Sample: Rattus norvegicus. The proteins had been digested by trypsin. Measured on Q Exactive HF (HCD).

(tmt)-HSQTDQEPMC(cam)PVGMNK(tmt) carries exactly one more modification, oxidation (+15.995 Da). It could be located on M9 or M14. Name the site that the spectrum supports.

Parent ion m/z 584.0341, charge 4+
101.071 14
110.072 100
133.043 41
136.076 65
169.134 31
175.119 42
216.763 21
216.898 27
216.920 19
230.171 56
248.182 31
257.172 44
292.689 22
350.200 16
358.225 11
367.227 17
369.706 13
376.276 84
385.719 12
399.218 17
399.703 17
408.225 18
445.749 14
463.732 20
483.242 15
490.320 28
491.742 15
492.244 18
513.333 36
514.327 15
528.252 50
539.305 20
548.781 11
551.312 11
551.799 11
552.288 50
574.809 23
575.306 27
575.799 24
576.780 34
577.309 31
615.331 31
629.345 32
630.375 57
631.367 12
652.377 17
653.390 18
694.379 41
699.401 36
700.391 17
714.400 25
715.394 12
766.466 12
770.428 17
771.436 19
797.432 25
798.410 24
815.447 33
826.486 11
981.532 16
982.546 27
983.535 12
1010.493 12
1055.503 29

The modification is assigned to M14: (tmt)-HSQTDQEPMC(cam)PVGM(ox)NK(tmt). A fit to y6++ at 445.749 and y4+ at 694.379 is obtained with M14 and not with M9.

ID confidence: 99%
Identified fragments:
m/z 101.071: immonium Q
m/z 110.072: immonium H
m/z 133.043: immonium C(cam)
m/z 230.171: whole tag
m/z 367.227: b1+
m/z 376.276: y1+
m/z 399.703: b5++
m/z 445.749: y6++
m/z 463.732: b6++
m/z 490.320: y2+
m/z 528.252: b7++
m/z 576.780: b8++
m/z 630.375: y4-CH4SO+
m/z 694.379: y4+
m/z 1055.503: b7+
Further peaks fit a co-eluting peptide: (tmt)-QAGEVTYADAHK(tmt)/3 at m/z 583.32, with y2+ 513.333, b4+ 615.331, y4+ 699.401, b5+ 714.400, b6+ 815.447